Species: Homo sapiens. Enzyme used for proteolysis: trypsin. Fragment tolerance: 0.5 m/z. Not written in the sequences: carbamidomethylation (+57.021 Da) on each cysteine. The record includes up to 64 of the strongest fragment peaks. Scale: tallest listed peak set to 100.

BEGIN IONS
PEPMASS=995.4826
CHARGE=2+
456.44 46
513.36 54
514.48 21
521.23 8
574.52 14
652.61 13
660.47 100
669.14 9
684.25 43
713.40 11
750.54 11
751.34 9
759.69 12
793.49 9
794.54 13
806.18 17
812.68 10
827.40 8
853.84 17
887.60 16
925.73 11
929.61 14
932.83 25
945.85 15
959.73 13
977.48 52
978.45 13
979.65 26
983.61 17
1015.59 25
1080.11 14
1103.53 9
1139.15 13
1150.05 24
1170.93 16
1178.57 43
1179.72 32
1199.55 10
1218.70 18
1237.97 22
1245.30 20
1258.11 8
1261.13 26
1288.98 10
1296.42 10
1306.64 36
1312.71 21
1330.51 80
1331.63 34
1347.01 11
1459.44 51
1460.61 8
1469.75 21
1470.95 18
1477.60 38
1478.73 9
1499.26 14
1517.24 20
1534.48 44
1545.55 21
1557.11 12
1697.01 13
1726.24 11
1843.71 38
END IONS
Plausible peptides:
1. [+42.0106]-YEDAYQYQNIFGPLVK (90%)
Monoisotopic mass: 1988.9520 Da | Mass error: -0.7 ppm | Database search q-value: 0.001 | Taxon: Homo sapiens | Precursor neutral mass: 1988.951 Da | Residues whose order the peaks leave open: Y1-A4, N9-I10, P13-V15
Peak labels: y4 at 456.44; y5 at 513.36; y5 isotope at 514.48; b4 at 521.23; y6 at 660.47; b5 at 684.25; y8 at 887.60; y9 at 1015.59; b8 at 1103.53; y10 at 1178.57; y10 isotope at 1179.72; y11 at 1306.64; b10 at 1330.51; b10 isotope at 1331.63; y12 at 1469.75; y12 isotope at 1470.95; b11 at 1477.60; b11 isotope at 1478.73; b12 at 1534.48; b15 at 1843.71